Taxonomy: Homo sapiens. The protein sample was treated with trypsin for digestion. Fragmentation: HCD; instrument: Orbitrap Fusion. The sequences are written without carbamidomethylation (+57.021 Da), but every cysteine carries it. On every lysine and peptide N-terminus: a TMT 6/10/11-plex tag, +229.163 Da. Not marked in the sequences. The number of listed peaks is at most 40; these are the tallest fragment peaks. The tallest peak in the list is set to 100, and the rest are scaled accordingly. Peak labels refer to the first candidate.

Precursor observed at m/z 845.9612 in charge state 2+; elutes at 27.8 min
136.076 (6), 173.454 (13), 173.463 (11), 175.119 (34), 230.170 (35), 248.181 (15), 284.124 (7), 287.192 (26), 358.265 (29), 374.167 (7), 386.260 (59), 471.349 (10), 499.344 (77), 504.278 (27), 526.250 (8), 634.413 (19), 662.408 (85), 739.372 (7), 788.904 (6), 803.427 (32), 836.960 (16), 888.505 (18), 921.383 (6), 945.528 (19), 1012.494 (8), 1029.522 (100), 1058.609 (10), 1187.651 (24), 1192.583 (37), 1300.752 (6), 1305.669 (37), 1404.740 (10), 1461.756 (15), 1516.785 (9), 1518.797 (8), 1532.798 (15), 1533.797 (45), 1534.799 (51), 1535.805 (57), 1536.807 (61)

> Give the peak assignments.
175.119 -> y1, 504.278 -> y4, 803.427 -> y7, 1029.522 -> y9, 1192.583 -> y10, 1305.669 -> y11, 1404.740 -> y12, 287.192 -> b1, 386.260 -> b2, 499.344 -> b3, 662.408 -> b4, 888.505 -> b6, 945.528 -> b7, 1058.609 -> b8, 1187.651 -> b9, 374.167 -> y3-NH3, 1012.494 -> y9-NH3, 358.265 -> a2, 471.349 -> a3, 634.413 -> a4, 836.960 -> prec-H2O^2+, 284.124 -> int. PEG, 526.250 -> int. PEGLE, 136.076 -> immonium Y, 230.170 -> intact tag

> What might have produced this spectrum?
- GVLYPEGLELSER 0.99

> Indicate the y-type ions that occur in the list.
y1, y4, y7, y9, y10, y11 and y12.

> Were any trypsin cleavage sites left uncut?
None.

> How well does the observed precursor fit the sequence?
Calculated m/z: 845.9643; error: -3.7 ppm.

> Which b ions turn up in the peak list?
b1, b2, b3, b4, b6, b7, b8 and b9.